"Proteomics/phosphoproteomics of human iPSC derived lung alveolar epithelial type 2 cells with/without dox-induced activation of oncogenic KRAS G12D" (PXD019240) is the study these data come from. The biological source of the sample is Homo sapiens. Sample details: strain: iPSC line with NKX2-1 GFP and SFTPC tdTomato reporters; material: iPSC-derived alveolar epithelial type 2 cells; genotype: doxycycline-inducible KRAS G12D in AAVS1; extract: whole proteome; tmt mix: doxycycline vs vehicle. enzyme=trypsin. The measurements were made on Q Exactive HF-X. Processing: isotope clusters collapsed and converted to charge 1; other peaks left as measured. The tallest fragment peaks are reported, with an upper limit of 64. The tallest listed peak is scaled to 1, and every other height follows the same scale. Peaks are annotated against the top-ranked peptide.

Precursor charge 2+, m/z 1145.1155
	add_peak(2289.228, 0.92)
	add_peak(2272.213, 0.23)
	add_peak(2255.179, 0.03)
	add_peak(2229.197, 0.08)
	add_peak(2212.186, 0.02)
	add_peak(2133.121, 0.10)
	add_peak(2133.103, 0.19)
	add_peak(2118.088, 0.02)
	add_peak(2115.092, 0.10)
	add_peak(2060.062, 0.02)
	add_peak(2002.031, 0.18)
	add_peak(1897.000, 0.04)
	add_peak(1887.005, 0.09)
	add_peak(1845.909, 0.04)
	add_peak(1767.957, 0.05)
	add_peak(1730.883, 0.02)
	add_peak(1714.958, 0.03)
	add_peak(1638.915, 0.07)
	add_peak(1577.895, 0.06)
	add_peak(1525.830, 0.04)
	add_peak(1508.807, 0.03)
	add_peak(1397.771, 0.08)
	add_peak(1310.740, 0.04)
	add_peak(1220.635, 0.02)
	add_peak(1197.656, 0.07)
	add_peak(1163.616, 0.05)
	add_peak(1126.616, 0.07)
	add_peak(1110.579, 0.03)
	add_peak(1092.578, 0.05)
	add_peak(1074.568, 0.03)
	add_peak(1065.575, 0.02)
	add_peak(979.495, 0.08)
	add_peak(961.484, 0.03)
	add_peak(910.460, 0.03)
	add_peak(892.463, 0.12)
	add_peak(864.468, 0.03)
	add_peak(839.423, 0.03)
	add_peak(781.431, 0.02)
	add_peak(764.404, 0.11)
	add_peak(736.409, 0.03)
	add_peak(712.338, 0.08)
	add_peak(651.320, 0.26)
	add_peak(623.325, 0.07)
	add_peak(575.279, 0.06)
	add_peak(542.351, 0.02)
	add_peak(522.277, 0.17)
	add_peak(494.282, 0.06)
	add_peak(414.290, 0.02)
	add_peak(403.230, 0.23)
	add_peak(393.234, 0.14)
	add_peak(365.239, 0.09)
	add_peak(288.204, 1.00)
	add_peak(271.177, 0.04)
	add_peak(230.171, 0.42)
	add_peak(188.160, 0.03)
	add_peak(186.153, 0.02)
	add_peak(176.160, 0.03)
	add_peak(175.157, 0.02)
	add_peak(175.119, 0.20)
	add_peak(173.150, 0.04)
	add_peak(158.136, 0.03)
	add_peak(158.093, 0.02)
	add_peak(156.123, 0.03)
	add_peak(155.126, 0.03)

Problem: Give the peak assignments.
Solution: y1 (175.12), y2 (288.20), y3 (403.23), y5 (575.28), y6 (712.34), y8 (1126.62), y9 (1197.66), y10 (1310.74), y11 (1397.77), y12 (1525.83), y13 (1638.92), y14 (1767.96), y15 (1897.00), b1 (393.23), b2 (522.28), b3 (651.32), b4 (764.40), b5 (892.46), b6 (979.50), b7 (1092.58), b8 (1163.62), b9 (1220.64), b10 (1577.90), b11 (1714.96), b13 (1887.01), b14 (2002.03), y1-NH3 (158.09), y2-NH3 (271.18), y12-NH3 (1508.81), b6-H2O (961.48), b7-H2O (1074.57), a1 (365.24), a2 (494.28), a3 (623.33), a4 (736.41), a5 (864.47), p (2289.23), tag ion (230.17)

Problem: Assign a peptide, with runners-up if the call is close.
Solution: (tmt)-YEELQSLAGK(tmt)HGDDLR
Est. probability: 99%

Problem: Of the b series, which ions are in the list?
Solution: b1, b2, b3, b4, b5, b6, b7, b8, b9, b10, b11, b13 and b14.